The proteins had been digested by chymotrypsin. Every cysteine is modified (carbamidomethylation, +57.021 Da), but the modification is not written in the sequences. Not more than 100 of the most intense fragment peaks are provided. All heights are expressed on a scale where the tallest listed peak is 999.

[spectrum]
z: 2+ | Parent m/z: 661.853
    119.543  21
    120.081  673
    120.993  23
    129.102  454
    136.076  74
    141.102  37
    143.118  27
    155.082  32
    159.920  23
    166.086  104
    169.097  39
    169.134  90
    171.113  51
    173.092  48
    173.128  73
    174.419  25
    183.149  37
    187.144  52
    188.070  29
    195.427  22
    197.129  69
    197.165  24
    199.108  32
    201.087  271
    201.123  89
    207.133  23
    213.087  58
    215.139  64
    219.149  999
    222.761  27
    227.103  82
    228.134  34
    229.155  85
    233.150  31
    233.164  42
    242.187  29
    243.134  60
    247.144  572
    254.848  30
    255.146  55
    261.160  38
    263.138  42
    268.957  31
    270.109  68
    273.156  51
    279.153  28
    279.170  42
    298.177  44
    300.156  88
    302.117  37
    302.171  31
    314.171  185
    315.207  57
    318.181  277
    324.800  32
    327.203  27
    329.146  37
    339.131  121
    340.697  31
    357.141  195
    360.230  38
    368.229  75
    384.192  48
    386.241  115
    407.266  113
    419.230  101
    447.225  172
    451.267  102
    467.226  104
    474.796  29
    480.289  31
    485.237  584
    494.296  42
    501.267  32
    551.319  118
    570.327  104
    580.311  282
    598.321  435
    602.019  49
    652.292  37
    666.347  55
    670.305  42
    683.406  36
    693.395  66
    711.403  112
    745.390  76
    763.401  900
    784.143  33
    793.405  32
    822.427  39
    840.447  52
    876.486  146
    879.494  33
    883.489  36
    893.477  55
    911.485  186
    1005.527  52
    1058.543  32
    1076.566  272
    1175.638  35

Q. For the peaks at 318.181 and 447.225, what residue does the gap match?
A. The residue matching the gap of 129.044 is glutamate (E), residue mass 129.043.

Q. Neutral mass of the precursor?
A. 1321.691 Da; that is (m/z − 1.00728) times 2.

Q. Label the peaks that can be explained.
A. imm(F) 120.081, int(VA-28) 143.118, y(1) 166.086, int(VA) 171.113, int(AE-28) 173.092, int(AE) 201.087, int(PD) 213.087, int(EL-28) 215.139, a(2) 219.149, int(KL) 242.187, int(EL) 243.134, b(2) 247.144, int(GSK-18) 255.146, y(2)-18 261.160, int(PDG) 270.109, int(GSK) 273.156, y(2) 279.170, int(VAE) 300.156, int(AEL) 314.171, b(3) 318.181, int(PDGS) 357.141, int(GSKL) 386.241, y(3) 407.266, a(4) 419.230, b(4) 447.225, int(PDGSK) 485.237, y(4) 494.296, y(5) 551.319, int(PDGSKL) 598.321, y(6) 666.347, y(7)-18 745.390, y(7) 763.401, y(8) 876.486, y(9) 1005.527, y(10)-18 1058.543, y(10) 1076.566, y(11) 1175.638

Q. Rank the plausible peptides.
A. FVAELPDGSKLF [99%]

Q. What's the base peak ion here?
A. m/z 219.149 is a(2): the first 2 residues (FV), charge 1+, minus CO.

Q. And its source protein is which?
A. CWF19-like protein 1 homolog (cwf-19L1, O16216), residues 459 to 470.

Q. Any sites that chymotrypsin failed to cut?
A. 2 found, after F1 and L11.

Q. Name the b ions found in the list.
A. b2, b3 and b4.